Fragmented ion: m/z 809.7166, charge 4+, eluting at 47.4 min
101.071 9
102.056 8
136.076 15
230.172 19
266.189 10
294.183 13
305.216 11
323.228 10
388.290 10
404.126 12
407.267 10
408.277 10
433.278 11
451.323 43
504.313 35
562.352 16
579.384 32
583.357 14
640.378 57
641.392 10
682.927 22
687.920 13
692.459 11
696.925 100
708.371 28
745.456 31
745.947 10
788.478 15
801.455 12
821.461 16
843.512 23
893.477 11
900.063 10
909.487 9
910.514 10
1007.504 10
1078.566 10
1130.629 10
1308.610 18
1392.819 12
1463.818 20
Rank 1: [TMTpro]-ALK[TMTpro]DENLPPVIC[Carbamidomethyl]QDVENLQK[TMTpro]
Probability correct: 90%
Mods: a TMTpro tag on the N-terminus, a TMTpro tag on K3, carbamidomethylation on C12 and a TMTpro tag on K20
Chemical formula: C124[13C]21H242N30[15N]6O43S
Share of listed intensity explained: 56%
Bond coverage: 9 of 19
Neutral mass: 3234.837 Da
Marked peaks:
y(1)	451.323
y(2)	579.384
y(3)	692.459
b(5)++	583.357
b(6)++	640.378
b(7)	1392.819
b(7)++	696.925
b(8)++	745.456
b(10)++	843.512
b(11)++	900.063
y(2)-NH3	562.352
b(7)-H2O++	687.920
internal-PPV	294.183
internal-C[Carbamidomethyl]QD	404.126
internal-LPPV	407.267
imm(Q)	101.071
imm(E)	102.056
intact tag	305.216

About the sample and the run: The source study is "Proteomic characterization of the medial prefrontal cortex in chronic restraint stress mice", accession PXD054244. In terms of species, the sample is from Mus musculus. Conditions of this sample: material: medial prefrontal cortex. The proteins were cleaved with trypsin. The spectra were recorded on Orbitrap Fusion Lumos.